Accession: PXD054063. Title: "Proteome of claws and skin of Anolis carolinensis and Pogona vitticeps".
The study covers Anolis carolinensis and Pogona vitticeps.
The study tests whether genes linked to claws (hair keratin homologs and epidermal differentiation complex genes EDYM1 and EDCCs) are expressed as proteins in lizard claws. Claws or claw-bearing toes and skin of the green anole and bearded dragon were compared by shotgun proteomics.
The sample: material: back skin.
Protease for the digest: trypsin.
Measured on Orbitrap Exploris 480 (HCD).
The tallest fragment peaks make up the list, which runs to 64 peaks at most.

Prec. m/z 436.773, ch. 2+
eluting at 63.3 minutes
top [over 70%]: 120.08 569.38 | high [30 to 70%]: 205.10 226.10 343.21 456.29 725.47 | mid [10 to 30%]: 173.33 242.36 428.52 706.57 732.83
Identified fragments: 343.21 y3 +PAR, 456.29 y4 +L, 569.38 y5 +I, 725.47 y7 +GV, 205.10 b2 +FG, 120.08 imm F
Interpretation: FGVILPAR (prob. 99%)
Calculated mass: 871.5280 Da; Share of listed intensity explained: 68%; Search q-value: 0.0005; Species: Pogona vitticeps; Observed mass: 871.531 Da; Order not fixed by the main ion series: P6-R8